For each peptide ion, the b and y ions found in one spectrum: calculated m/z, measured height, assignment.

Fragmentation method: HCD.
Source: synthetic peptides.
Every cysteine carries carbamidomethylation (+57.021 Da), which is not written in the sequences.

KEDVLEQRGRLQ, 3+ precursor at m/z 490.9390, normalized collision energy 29
147.076 1 y1
373.172 3 b3
379.225 31 y6 2+
443.746 3 y7 2+
473.283 1 y4
500.288 7 y8 2+
549.823 21 y9 2+
607.336 56 y10 2+
671.857 100 y11 2+
714.367 3 b6

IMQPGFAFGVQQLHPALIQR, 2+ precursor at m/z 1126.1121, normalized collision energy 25
175.119 5 y1
303.178 3 y2
373.190 5 b3
416.262 3 y3
697.436 34 y6
745.370 5 b7
753.931 3 y13 2+
834.494 15 y7
862.983 3 y15 2+
892.439 3 b8
940.021 100 y17 2+
947.578 3 y8
1004.050 17 y18 2+
1048.528 2 b10
1069.570 4 y19 2+
1203.696 8 y10
1302.764 3 y11
1359.786 11 y12
1417.730 4 b13
1506.854 10 y13
1554.789 18 b14
1577.891 9 y14
1879.034 11 y17

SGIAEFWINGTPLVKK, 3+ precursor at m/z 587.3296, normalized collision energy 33
145.061 20 b2
147.113 29 y1
258.145 53 b3
275.208 31 y2
292.710 10 y5 2+
329.182 14 b4
374.276 15 y3
428.766 5 y8 2+
458.225 9 b5
485.308 7 y9 2+
487.360 2 y4
578.348 24 y10 2+
584.413 69 y5
605.293 11 b6
651.882 31 y11 2+
685.461 7 y6
716.403 17 y12 2+
742.482 43 y7
751.922 47 y13 2+
791.372 11 b7
808.464 5 y14 2+
836.975 3 y15 2+
856.525 100 y8
904.456 4 b8
969.609 53 y9
1155.688 17 y10
1302.757 5 y11

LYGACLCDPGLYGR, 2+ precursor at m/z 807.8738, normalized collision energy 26
175.119 8 y1
232.140 21 y2
277.155 19 b2
334.176 31 b3
395.204 21 y3
405.213 12 b4
565.244 11 b5
605.771 7 y10 2+
662.362 100 y6
669.800 6 y12 2+
678.328 14 b6
751.332 29 y13 2+
777.389 28 y7
838.359 4 b7
937.420 53 y8
953.386 21 b8
1050.504 44 y9
1210.534 44 y10
1220.544 7 b11
1281.571 9 y11
1338.593 51 y12
1383.607 8 b12
1501.656 5 y13

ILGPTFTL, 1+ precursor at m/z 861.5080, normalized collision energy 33
227.175 18 b2
233.150 25 y2
284.197 16 b3
380.218 38 y3
578.318 100 y5
629.366 15 b6
635.340 95 y6
730.413 23 b7
748.424 14 y7

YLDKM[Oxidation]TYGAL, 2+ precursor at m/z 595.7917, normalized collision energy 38
132.102 100 y1
203.139 31 y2
260.160 4 y3
277.155 19 b2
384.683 2 b6 2+
392.182 10 b3
423.224 3 y4
520.277 8 b4
524.271 2 y5
667.312 7 b5
671.307 2 y6
768.360 12 b6
799.402 2 y7
914.429 5 y8
931.423 2 b7
988.444 5 b8
1027.513 1 y9

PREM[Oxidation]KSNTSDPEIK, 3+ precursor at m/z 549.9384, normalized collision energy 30
147.113 25 y1
254.161 4 b2
260.197 45 y2
329.671 6 b5 2+
373.187 5 b6 2+
383.204 2 b3
389.239 2 y3
430.208 4 b7 2+
480.732 4 b8 2+
486.292 91 y4
524.248 4 b9 2+
530.239 6 b4
581.761 100 b10 2+
601.319 3 y5
630.288 3 b11 2+
633.306 1 y11 2+
658.334 6 b5
688.351 11 y6
694.809 50 b12 2+
745.366 2 b6
751.351 11 b13 2+
789.399 9 y7
903.442 6 y8
990.474 5 y9
1162.516 3 b10

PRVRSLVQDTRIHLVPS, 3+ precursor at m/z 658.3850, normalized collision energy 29
203.103 100 y2
526.304 33 b9 2+
552.314 8 y5
836.492 17 b14 2+
886.026 58 b15 2+

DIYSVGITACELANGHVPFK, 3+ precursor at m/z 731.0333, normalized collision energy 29
147.113 30 y1
229.118 86 b2
294.181 7 y2
391.234 100 y3
392.182 21 b3
479.214 9 b4
490.302 13 y4
636.314 15 y11 2+
671.832 17 y12 2+
684.383 12 y6
722.356 51 y13 2+
778.898 16 y14 2+
798.426 19 y7
807.409 80 y15 2+
856.943 22 y16 2+
869.463 24 y8
900.459 33 y17 2+
981.991 30 y18 2+
1111.589 8 y10
1271.620 10 y11
1443.705 5 y13